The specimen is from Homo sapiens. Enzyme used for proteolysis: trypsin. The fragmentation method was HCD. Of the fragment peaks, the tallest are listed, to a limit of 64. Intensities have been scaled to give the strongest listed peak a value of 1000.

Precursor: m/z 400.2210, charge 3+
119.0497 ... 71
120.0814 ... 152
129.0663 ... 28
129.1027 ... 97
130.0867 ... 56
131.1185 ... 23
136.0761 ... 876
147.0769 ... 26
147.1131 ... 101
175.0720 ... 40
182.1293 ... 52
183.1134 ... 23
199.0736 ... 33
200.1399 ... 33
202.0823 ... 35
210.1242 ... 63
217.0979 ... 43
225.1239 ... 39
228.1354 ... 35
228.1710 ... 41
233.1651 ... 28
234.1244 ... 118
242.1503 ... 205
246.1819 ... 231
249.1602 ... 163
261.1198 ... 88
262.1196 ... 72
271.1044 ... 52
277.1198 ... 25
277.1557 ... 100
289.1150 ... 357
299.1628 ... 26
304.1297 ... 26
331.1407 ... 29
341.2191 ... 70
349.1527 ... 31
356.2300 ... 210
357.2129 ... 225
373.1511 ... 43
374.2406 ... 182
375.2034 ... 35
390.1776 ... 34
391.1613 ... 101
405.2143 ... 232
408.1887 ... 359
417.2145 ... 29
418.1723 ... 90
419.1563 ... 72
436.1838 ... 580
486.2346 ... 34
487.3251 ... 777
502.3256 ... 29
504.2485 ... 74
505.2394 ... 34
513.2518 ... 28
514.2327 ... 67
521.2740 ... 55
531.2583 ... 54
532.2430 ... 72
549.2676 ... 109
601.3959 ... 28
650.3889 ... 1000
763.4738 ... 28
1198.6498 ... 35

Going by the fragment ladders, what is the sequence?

With a charge of 3+, the precursor at m/z 400.2210 amounts to 1197.641 Da as a neutral molecule.

y series, read from the C-terminus, starting from water plus a proton (19.018):
y1 147.1131: +128.0953 = K
y2 246.1819: +99.0688 = V
y3 374.2406: +128.0587 = Q
y4 487.3251: +113.0845 = L/I
y5 650.3889: +163.0638 = Y
y6 763.4738: +113.0849 = L/I
Intact peptide (MH+) less the final y ion: 435.17 = residues not identified by this step

b series, reading in from the N-terminus, initial value a proton (1.007):
b2 175.0720: +174.0647 = tentatively S + S
b3 289.1150: +114.0430 = N
b4 436.1838: +147.0688 = F
b5 549.2676: +113.0838 = L/I

Putting the steps together: [174.0647 Da]NFLYLQVK. This is not a full sequence. Leu and Ile weigh the same, so both are written L.

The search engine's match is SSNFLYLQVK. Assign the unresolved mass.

174.0647 Da is SS, whose residues add up to 174.064.
Calculated mass 1197.639 Da; observed 1197.641 Da.

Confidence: confident
Fragment assignments: y5 = 650.3889; imm. Y = 136.0761; y4 = 487.3251; b4 = 436.1838; a4 = 408.1887; b3 = 289.1150; internal YLQ = 405.2143; y2 = 246.1819; y3-NH3 = 357.2129; y3-H2O = 356.2300; internal LQ = 242.1503; y3 = 374.2406; internal LY-CO = 249.1602; imm. F = 120.0814; internal NF-CO = 234.1244; b5 = 549.2676; y1 = 147.1131; internal LY = 277.1557; y1-H2O = 129.1027; b4-H2O = 418.1723; a3 = 261.1198; internal NF = 262.1196; b4-NH3 = 419.1563; b5-NH3 = 532.2430; internal LQV = 341.2191; y1-NH3 = 130.0867; a5 = 521.2740; b5-H2O = 531.2583; b3-H2O = 271.1044; y2-H2O = 228.1710; b2 = 175.0720; internal QV = 228.1354; internal NFL = 375.2034; prec = 1198.6498; internal SN = 202.0823; internal QV-CO = 200.1399; internal SNF = 349.1527; internal SNF-H2O = 331.1407; y6 = 763.4738; a2 = 147.0769